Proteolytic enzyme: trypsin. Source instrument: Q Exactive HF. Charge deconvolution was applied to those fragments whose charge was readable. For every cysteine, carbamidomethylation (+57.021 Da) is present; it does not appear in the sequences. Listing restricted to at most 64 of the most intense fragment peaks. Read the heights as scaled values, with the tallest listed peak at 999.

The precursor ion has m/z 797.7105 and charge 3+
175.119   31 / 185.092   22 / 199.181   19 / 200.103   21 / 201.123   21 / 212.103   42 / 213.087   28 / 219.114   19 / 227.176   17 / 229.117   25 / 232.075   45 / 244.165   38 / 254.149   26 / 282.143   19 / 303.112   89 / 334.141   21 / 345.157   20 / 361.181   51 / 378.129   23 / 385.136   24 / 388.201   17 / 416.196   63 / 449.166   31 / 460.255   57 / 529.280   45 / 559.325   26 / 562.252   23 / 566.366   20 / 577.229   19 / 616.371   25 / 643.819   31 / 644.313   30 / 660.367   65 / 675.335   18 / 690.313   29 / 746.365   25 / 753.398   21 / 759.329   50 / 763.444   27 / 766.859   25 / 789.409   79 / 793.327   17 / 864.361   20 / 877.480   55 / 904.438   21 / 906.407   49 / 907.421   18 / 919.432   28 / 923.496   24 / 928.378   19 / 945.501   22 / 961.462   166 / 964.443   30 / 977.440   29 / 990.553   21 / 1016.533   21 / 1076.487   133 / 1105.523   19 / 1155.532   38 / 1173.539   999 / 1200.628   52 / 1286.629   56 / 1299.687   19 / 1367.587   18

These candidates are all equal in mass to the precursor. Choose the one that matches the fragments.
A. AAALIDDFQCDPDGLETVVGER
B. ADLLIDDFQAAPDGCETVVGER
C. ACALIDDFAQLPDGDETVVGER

Option C, ACALIDDFAQLPDGDETVVGER. Ion matches (b and y): 8 for A, 6 for B and 20 for C.

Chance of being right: 0.99
Peak annotations: 175.119 = y1 | 361.181 = y3 | 460.255 = y4 | 559.325 = y5 | 660.367 = y6 | 789.409 = y7 | 904.438 = y8 | 961.462 = y9 | 1076.487 = y10 | 1173.539 = y11 | 1286.629 = y12 | 643.819 = y12++ | 232.075 = b2 | 303.112 = b3 | 416.196 = b4 | 529.280 = b5 | 644.313 = b6 | 759.329 = b7 | 906.407 = b8 | 977.440 = b9 | 1155.532 = y11-H2O | 388.201 = a4 | 185.092 = internal-PD-CO | 199.181 = internal-LI-CO | 200.103 = internal-AQ | 201.123 = internal-TV | 213.087 = internal-PD | 219.114 = internal-FA | 227.176 = internal-LI | 229.117 = internal-ID | 334.141 = internal-DFA | 345.157 = internal-CAL | 378.129 = internal-DDF | 385.136 = internal-PDGD | 449.166 = internal-DDFA